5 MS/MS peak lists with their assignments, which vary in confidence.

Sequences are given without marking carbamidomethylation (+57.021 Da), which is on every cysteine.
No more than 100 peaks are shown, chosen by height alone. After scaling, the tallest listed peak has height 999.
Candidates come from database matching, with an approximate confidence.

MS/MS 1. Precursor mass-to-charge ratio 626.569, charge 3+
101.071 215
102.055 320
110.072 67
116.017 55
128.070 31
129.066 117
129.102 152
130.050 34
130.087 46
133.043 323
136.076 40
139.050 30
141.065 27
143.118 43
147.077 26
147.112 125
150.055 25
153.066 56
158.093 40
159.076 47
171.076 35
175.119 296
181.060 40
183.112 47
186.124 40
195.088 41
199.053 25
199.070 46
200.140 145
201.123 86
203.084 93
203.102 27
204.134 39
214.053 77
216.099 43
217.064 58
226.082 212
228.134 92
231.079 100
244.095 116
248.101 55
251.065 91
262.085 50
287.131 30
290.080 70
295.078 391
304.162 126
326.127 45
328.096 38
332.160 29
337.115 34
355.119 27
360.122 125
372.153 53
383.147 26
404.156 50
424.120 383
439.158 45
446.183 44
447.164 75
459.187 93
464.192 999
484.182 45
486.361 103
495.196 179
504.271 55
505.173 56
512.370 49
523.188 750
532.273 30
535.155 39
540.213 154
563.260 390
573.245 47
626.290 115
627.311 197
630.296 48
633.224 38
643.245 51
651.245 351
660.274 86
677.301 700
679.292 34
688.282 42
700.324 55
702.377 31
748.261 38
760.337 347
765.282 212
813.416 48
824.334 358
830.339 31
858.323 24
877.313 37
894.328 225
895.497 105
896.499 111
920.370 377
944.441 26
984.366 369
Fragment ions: 175.119 y(1), 304.162 y(2), 464.192 y(3), 563.260 y(4), 677.301 y(5), 824.334 y(6), 984.366 y(7), 295.078 b(2), 424.120 b(3), 523.188 b(4), 651.245 b(5), 765.282 b(6), 894.328 b(7), 158.093 y(1)-NH3, 287.131 y(2)-NH3, 446.183 y(3)-H2O, 447.164 y(3)-NH3, 660.274 y(5)-NH3, 760.337 y(6)-CH4SO, 404.156 y(6)-NH3 2+, 920.370 y(7)-CH4SO, 505.173 b(4)-H2O, 748.261 b(6)-NH3, 877.313 b(7)-NH3, 495.196 a(4), 200.140 internal VQ-CO, 228.134 internal VQ, 262.085 internal M[+15.9949]N, 290.080 internal EC, 372.153 internal QNE, 101.071 immonium Q, 102.055 immonium E, 133.043 immonium C(cam)
Plausible peptides:
  M[+31.9898]MEVQNECM[+15.9949]NVCER [75%]
  MM[+31.9898]EVQNECM[+15.9949]NVCER [10%]
From protein: Beta-crystallin B1 (crybb1, Q6DGZ8)

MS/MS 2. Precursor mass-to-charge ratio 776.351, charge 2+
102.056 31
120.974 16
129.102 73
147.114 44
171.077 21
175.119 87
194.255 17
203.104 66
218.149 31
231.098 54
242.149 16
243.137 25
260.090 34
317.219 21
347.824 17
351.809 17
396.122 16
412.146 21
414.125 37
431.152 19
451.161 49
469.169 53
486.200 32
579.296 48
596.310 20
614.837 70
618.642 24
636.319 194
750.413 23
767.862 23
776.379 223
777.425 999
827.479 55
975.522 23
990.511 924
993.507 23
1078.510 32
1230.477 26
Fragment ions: 175.119 y(1), 579.296 y(5), 636.319 y(6), 990.511 y(10), 260.090 b(3), 431.152 b(5), 414.125 b(5)-NH3, 171.077 internal P[+15.9949]G, 242.149 internal GAI
Plausible peptides:
  DGSNGMP[+15.9949]GAIGPP[+15.9949]GHR [35%]

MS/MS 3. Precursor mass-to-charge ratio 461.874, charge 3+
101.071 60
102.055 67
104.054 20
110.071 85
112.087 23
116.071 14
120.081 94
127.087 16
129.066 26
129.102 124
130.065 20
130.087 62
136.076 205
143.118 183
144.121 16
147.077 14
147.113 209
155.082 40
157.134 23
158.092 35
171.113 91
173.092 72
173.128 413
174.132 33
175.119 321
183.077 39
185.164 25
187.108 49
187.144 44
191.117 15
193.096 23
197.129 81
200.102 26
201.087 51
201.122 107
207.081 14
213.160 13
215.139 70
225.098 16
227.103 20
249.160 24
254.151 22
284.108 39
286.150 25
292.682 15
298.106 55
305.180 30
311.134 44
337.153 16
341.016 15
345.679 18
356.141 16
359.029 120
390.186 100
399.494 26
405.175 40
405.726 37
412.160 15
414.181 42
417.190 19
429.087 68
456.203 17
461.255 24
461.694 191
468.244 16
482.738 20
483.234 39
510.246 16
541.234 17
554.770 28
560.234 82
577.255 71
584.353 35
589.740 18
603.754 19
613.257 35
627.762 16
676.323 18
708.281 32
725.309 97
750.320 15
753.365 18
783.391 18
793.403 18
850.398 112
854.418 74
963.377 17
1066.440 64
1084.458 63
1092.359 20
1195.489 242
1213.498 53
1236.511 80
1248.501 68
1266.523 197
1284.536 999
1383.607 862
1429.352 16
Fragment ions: 175.119 y(1), 577.255 y(5), 676.323 y(6), 1084.458 y(9), 1213.498 y(10), 1284.536 y(11), 171.113 b(2), 708.281 b(6), 158.092 y(1)-NH3, 286.150 y(2)-H2O, 560.234 y(5)-NH3, 1066.440 y(9)-H2O, 1195.489 y(10)-H2O, 1266.523 y(11)-H2O, 143.118 a(2), 456.203 precursor-NH3 3+, 1383.607 precursor, 101.071 immonium Q, 102.055 immonium E, 112.087 immonium R-NH3, 144.121 a(2) 13C
Plausible peptides:
  VAEQELVDASER with a calcium ion in place of two protons (+37.947 Da) (unlocalised) [90%]

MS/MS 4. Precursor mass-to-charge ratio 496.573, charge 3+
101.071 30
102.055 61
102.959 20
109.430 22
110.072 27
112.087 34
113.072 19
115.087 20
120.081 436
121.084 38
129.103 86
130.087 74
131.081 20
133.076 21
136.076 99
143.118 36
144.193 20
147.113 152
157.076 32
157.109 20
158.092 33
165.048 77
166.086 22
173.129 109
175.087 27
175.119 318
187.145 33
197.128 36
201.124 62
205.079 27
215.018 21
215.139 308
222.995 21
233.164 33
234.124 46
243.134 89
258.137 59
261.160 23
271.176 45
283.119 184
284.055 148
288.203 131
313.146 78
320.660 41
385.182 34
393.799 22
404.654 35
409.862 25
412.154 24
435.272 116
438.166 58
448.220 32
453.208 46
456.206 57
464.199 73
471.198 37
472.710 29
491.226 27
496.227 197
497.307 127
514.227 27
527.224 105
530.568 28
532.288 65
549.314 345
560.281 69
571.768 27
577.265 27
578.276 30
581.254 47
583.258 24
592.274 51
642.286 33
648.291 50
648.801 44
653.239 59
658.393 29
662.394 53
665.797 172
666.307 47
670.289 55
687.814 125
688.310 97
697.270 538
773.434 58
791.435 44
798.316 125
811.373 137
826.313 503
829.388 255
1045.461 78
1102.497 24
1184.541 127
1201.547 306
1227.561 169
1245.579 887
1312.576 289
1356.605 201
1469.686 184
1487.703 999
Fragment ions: 175.119 y(1), 288.203 y(2), 435.272 y(3), 549.314 y(4), 662.394 y(5), 791.435 y(6), 472.710 y(7) 2+, 1045.461 y(8), 1245.579 y(10), 687.814 y(11) 2+, 243.134 b(2), 697.270 b(6), 826.313 b(7), 157.109 y(1)-H2O, 158.092 y(1)-NH3, 271.176 y(2)-NH3, 532.288 y(4)-NH3, 773.434 y(6)-H2O, 464.199 y(7)-NH3 2+, 514.227 y(8)-H2O 2+, 1227.561 y(10)-H2O, 1356.605 y(11)-H2O, 215.139 a(2), 798.316 a(7), 1487.703 precursor, 173.129 internal SL-CO, 201.124 internal SL, 233.164 internal FL-CO, 261.160 internal FL, 102.055 immonium E, 112.087 immonium R-NH3, 120.081 immonium F, 121.084 immonium F 13C, 688.310 y(11) 2+ 13C
Plausible peptides:
  LESLTDEINFLR with a calcium ion in place of two protons (+37.947 Da); the site is not settled [90%]
From protein: Keratin, type II cytoskeletal 8 (krt8, Q6NWF6)

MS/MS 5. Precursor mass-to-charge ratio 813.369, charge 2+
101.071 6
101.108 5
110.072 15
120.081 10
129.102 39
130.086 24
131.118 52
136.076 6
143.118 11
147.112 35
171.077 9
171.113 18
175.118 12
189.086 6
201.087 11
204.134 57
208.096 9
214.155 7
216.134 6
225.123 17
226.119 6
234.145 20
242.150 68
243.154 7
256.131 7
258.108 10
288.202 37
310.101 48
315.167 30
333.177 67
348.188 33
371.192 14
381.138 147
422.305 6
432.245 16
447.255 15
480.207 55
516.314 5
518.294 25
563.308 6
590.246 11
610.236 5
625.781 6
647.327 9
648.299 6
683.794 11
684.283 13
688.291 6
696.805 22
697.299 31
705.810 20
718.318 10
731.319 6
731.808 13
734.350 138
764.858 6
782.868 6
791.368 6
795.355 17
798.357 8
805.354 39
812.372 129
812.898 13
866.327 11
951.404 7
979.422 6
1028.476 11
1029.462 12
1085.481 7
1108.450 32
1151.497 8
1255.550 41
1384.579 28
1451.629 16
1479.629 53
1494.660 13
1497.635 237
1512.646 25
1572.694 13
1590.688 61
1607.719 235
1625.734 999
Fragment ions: 147.112 y(1), 234.145 y(2), 348.188 y(3), 447.255 y(4), 518.294 y(5), 1255.550 y(11), 1384.579 y(12), 1512.646 y(13), 242.150 b(2), 371.192 b(3), 866.327 b(7), 1108.450 b(9), 1479.629 b(13), 129.102 y(1)-H2O, 130.086 y(1)-NH3, 216.134 y(2)-H2O, 683.794 y(12)-H2O 2+, 684.283 y(12)-NH3 2+, 225.123 b(2)-NH3, 214.155 a(2), 1451.629 a(13), 1625.734 precursor, 101.071 immonium Q, 101.108 immonium K, 243.154 b(2) 13C
Plausible peptides:
  LQEAEEQIEAVNSK and a calcium ion in place of two protons (+37.947 Da), position not fixed by the fragments [90%]

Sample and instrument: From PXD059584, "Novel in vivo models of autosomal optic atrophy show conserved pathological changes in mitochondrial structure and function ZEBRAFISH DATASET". Organism of origin: Danio rerio. Proteolytic enzyme: trypsin. Measurements were performed with Q Exactive as the instrument. Fragment peaks have been charge-reduced to 1+ wherever their charge could be determined.